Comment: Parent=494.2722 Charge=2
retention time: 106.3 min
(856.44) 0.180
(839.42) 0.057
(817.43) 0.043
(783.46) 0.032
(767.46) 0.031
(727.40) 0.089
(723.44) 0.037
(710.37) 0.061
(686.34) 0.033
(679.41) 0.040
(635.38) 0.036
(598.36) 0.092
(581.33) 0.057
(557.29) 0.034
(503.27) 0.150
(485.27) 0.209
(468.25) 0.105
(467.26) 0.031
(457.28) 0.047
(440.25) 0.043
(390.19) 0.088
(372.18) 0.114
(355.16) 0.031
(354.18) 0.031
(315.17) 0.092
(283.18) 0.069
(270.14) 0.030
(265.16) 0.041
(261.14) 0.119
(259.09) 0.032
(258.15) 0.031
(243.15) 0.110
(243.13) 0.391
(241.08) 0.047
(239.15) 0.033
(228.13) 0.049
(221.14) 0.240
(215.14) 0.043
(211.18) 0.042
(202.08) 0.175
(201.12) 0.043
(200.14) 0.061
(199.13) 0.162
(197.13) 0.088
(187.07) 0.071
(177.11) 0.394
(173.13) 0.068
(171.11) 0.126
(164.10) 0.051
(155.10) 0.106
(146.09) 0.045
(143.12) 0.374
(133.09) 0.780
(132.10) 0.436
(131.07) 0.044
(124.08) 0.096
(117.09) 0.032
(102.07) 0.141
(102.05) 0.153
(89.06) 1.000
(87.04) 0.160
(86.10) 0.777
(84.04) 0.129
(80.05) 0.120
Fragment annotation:
y1 +L	132.10
y2 +E	261.14
y3 +E	390.19
y4 +L	503.27
y7 +SNI	817.43
b2 +GI	171.11
b3 +S	258.15
b5 +NI	485.27
b6 +L	598.36
b7 +E	727.40
b8 +E	856.44
y2-H2O	243.13
y3-H2O	372.18
b4-H2O	354.18
b4-NH3	355.16
b5-H2O	467.26
b5-NH3	468.25
b6-NH3	581.33
b7-NH3	710.37
b8-NH3	839.42
a2	143.12
a5	457.28
IS-CO internal	173.13
NI-CO internal	200.14
IS internal	201.12
SN internal	202.08
NI internal	228.13
EE-H2O internal	241.08
EE internal	259.09
ISN internal	315.17
Imm-E-H2O	84.04
Imm-L/I	86.10
Imm-E	102.05
Sequence: GISNILEEL - confident
Modifications: none | Formula: C43H74N10O16 | Calculated mass: 986.5284 Da | Mass error: +1.4 ppm | Intensity explained: 52% | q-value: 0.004 | Protein's organism: Homo sapiens | Residues the ladder does not order: G1-I2, N4-I5

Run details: Biological source: Homo sapiens. Sample details: run type: fraction series; strain: SK-N-MC expressing HLA-A*02:01; material: cells; health: Ewing sarcoma; treatment: interferon gamma; dose: 100 IU/mL; time: 24 h; extract: HLA class I peptides (bb7.2 immunoprecipitation); fraction: 1. Digestion: none; peptides measured without protease treatment. Acquisition details: instrument Orbitrap Fusion, fragmentation HCD.